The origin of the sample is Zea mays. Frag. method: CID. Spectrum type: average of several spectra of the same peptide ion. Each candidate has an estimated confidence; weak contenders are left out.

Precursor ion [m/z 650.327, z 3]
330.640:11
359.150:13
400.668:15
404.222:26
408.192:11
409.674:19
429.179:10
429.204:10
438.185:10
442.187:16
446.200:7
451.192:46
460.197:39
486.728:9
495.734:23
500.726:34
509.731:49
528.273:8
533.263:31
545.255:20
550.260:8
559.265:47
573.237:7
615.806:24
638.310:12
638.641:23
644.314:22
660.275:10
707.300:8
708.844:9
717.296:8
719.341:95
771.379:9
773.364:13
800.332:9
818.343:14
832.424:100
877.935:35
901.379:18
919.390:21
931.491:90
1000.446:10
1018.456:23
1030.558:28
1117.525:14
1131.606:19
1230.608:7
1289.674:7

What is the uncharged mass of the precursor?
Using (m/z − 1.00728) × 3, the mass is 1947.959 Da.

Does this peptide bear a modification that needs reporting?
No.

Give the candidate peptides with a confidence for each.
GHGGVHDGTTVVLWEWAK
Reliability: 99%
Other possibilities: nothing close

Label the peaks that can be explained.
330.640 is b(7)^2+, 359.150 is b(8)^2+, 400.668 is b(9)-H2O^2+, 404.222 is y(3), 408.192 is b(5), 409.674 is b(9)^2+, 429.204 is int. LWE, 451.192 is b(10)-H2O^2+, 460.197 is b(10)^2+, 500.726 is b(11)-H2O^2+, 509.731 is b(11)^2+, 528.273 is int. VLWE, 533.263 is y(4), 545.255 is b(6), 550.260 is b(12)-H2O^2+, 559.265 is b(12)^2+, 573.237 is int. WEWA, 615.806 is b(13)^2+, 644.314 is parent-H2O^3+, 660.275 is b(7), 708.844 is b(14)^2+, 717.296 is b(8), 719.341 is y(5), 771.379 is y(13)^2+, 773.364 is b(15)^2+, 800.332 is b(9)-H2O, 818.343 is b(9), 832.424 is y(6), 877.935 is y(16)^2+, 901.379 is b(10)-H2O, 919.390 is b(10), 931.491 is y(7), 1000.446 is b(11)-H2O, 1018.456 is b(11), 1030.558 is y(8), 1117.525 is b(12), 1131.606 is y(9), 1230.608 is b(13), 1289.674 is y(11)

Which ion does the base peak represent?
Peak at m/z 832.424, assigned y(6): the last 6 residues (LWEWAK), charge 1+.

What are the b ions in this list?
b5, b6, b7, b8, b9, b10, b11, b12, b13, b14 and b15.

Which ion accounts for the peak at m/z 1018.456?
The ion b(11) gives the peak at m/z 1018.456; it corresponds to the first 11 residues (GHGGVHDGTTV), charge 1+.

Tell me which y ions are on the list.
y3, y4, y5, y6, y7, y8, y9, y11, y13 and y16.